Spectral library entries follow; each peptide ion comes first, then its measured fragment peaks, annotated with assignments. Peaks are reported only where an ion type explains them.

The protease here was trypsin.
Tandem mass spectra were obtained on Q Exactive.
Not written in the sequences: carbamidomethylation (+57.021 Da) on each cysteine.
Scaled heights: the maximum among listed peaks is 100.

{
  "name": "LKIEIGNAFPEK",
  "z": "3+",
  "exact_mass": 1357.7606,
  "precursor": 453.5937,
  "peak_list": {"120.081": [94, "F immonium"],"129.102": [72, "y1-18"],"130.086": [20, "y1-17"],"147.112": [38, "y1"],"172.071": [9, "int GN"],"187.107": [7, "y3(2+)"],"199.107": [27, "int PE-28"],"215.139": [19, "int IE-28"],"227.102": [35, "int PE"],"242.186": [9, "b2"],"243.108": [5, "int GNA"],"243.133": [19, "int IE"],"258.144": [19, "y2-18"],"276.155": [21, "y2"],"355.195": [7, "y3-18"],"373.207": [100, "y3"],"484.308": [8, "b4"],"520.278": [12, "y4"],"591.312": [4, "y5"]}
}
Conf.: 99%

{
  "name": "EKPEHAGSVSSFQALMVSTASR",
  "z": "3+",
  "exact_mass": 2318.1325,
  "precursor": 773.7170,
  "peak_list": {"175.119": [9, "y1"],"240.135": [13, "b2-18"],"276.135": [7, "int FQ"],"434.237": [10, "y4"],"521.269": [50, "y5"],"555.266": [3, "b11(2+)"],"579.254": [4, "int PEHAGS"],"620.338": [60, "y6"],"692.829": [10, "b13(2+)"],"751.378": [100, "y7"],"864.462": [70, "y8"],"935.500": [76, "y9"],"1022.494": [3, "b10"],"1046.534": [7, "y10-17"],"1063.556": [29, "y10"],"1091.509": [13, "b11-18"],"1109.521": [8, "b11"],"1210.615": [6, "y11"],"1238.573": [6, "b12-18"],"1256.590": [10, "b12"],"1366.643": [7, "b13-18"],"1384.680": [3, "y13"],"1437.676": [7, "b14-18"],"1455.677": [33, "b14"]}
}
Conf.: 98%

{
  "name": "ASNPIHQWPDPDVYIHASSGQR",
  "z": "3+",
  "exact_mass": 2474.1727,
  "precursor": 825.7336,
  "peak_list": {"183.150": [4, "int PI-28"],"209.104": [4, "int HA"],"211.144": [4, "int PI"],"213.087": [12, "int PD"],"266.126": [6, "int HQ"],"312.156": [6, "int PDV"],"370.173": [4, "b4"],"425.169": [4, "int PDPD"],"428.227": [3, "y8(2+)"],"447.230": [6, "y4"],"452.207": [4, "int HQW"],"475.220": [4, "int PDVY"],"534.263": [22, "y5"],"605.301": [44, "y6"],"620.316": [7, "b6"],"742.360": [100, "y7"],"748.375": [19, "b7"],"771.371": [6, "y14(2+)"],"855.445": [32, "y8"],"934.454": [24, "b8"],"1018.508": [29, "y9"],"1117.580": [17, "y10"],"1146.535": [21, "b10"],"1329.661": [61, "y12"],"1358.609": [15, "b12"],"1457.681": [4, "b13"],"1458.675": [6, "b13 M+1"],"1541.738": [18, "y14"],"1620.737": [5, "b14"],"1727.819": [11, "y15"]}
}
Conf.: 99%

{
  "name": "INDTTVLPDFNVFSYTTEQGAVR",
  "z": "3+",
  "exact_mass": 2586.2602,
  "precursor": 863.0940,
  "peak_list": {"120.081": [52, "F immonium"],"136.075": [32, "Y immonium"],"175.119": [27, "y1"],"183.113": [9, "int TV-18"],"185.092": [18, "int PD-28"],"201.123": [11, "int TV"],"213.087": [37, "int PD"],"228.133": [9, "b2"],"230.076": [9, "int ND"],"262.118": [10, "int FN"],"274.186": [7, "y2"],"343.160": [11, "b3"],"360.155": [15, "int PDF"],"402.244": [24, "y4"],"474.198": [37, "int PDFN"],"527.242": [11, "b5-18"],"530.306": [32, "y5"],"573.267": [23, "int PDFNV"],"626.313": [9, "b6-18"],"627.302": [10, "b6-17"],"644.324": [12, "b6"],"659.345": [23, "y6"],"760.395": [34, "y7"],"861.439": [54, "y8"],"1024.510": [27, "y9"],"1111.537": [52, "y10"],"1240.584": [7, "y11-18"],"1258.609": [100, "y11"],"1357.665": [13, "y12"]}
}
Conf.: 99%